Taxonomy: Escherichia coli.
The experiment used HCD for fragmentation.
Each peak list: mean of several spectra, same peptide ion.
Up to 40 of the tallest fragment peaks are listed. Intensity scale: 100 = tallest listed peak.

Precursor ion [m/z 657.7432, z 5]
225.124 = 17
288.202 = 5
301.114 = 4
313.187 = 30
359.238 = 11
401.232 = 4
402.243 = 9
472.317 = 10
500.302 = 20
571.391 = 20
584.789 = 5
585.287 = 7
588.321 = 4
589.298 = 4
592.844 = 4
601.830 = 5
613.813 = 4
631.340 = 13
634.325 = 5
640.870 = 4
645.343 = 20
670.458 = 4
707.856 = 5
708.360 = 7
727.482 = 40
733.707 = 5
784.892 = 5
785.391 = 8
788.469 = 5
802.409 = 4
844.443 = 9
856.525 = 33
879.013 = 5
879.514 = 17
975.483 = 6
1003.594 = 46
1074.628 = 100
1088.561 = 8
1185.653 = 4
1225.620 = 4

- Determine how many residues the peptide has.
  Number of residues: 31.

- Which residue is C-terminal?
  R, that is, arginine.

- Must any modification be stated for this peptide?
  None.

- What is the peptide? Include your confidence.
  RLMVMAGGTGGHVFPGLAVAHHLMAQGWQVR
ID confidence: very strong

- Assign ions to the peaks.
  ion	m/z
b3	401.232
y3	402.243
b4	500.302
b12++	584.789
y4	588.321
b5	631.340
b13++	634.325
y5	645.343
b14++	707.856
b14++ M+1	708.360
b16++	784.892
b16++ M+1	785.391
y14++	802.409
y7	844.443
y8	975.483
y9	1088.561
y10	1225.620

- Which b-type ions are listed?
  b3, b4, b5, b12, b13, b14 and b16.

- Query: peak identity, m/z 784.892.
  m/z 784.892 is identified as b16++, representing the first 16 residues (RLMVMAGGTGGHVFPG), charge 2+.

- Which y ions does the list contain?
  y3, y4, y5, y7, y8, y9, y10 and y14.

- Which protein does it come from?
  UDP-N-acetylglucosamine--N-acetylmuramyl-(pentapeptide) pyrophosphoryl-undecaprenol N-acetylglucosamine transferase (murG, P17443), residues 7 to 37.